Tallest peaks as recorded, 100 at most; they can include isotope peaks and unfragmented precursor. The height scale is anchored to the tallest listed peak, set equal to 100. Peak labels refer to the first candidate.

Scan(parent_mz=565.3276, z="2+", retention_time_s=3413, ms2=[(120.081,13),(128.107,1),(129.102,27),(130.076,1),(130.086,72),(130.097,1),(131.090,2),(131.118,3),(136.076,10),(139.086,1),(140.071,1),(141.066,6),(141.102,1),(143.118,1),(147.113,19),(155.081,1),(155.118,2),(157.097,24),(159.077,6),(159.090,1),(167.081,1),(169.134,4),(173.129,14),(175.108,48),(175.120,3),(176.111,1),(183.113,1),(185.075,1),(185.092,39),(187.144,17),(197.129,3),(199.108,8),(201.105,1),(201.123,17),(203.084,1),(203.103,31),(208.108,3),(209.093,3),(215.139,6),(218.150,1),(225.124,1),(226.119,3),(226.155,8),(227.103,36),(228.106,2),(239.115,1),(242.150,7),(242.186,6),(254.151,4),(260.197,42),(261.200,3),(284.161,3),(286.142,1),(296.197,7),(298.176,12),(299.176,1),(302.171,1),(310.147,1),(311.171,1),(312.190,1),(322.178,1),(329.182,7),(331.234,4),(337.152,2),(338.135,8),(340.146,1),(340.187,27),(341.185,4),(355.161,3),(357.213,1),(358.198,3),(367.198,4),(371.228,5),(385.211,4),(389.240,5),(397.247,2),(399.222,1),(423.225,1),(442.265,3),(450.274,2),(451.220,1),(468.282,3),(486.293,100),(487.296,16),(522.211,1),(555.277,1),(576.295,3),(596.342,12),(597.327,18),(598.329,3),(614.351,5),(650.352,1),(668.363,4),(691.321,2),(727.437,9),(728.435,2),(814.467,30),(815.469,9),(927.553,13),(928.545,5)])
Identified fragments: 147.113 y1 +K, 260.197 y2 +L, 389.240 y3 +E, 486.293 y4 +P, 614.351 y5 +Q, 727.437 y6 +L, 814.467 y7 +S, 927.553 y8 +L, 203.103 b2 +TT, 129.102 y1-H2O, 130.086 y1-NH3, 242.186 y2-H2O, 371.228 y3-H2O, 468.282 y4-H2O, 596.342 y5-H2O, 597.327 y5-NH3, 399.222 y7-NH3²⁺, 185.092 b2-H2O, 298.176 b3-H2O, 385.211 b4-H2O, 175.108 a2, 173.129 internal LS-CO, 183.113 internal LS-H2O, 187.144 internal TL-CO, 197.129 internal TL-H2O, 199.108 internal PE-CO, 201.123 internal LS, 209.093 internal PE-H2O, 215.139 internal TL, 226.119 internal QP, 227.103 internal PE, 242.150 internal LQ, 284.161 internal TLS-H2O, 302.171 internal TLS, 311.171 internal SLQ-H2O, 322.178 internal PEL-H2O, 329.182 internal SLQ, 337.152 internal QPE-H2O, 340.187 internal PEL, 355.161 internal QPE, 442.265 internal LSLQ, 131.090 y1-NH3 iso1, 176.111 a2 iso1, 228.106 internal PE iso1, 261.200 y2 iso1, 487.296 y4 iso1, 598.329 y5-NH3 iso1, 728.435 y6 iso1, 815.469 y7 iso1
Leading candidate: TTLSLQPELK
Certainty: near certain
Modified residues: none
Elemental formula: C50H88N12O17
Theoretical neutral mass: 1128.6390 Da
Mass error: +1.4 ppm
Share of listed intensity explained: 81%
Cleavages seen: 8 of 9
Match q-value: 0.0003
Protein match: Outer membrane protein beta-barrel domain-containing protein (TDE_2508, Q73JV3)
Residues: 326-335
Protein's organism: Treponema denticola
Order not shown by the fragments: none

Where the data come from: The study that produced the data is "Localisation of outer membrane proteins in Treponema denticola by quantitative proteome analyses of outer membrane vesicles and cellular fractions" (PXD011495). The sample was obtained from Treponema denticola ATCC 35405. Conditions of this sample: strain: ATCC 35405. The digestion used trypsin. The peptide ions were fragmented by HCD; the mass spectrometer was Q Exactive.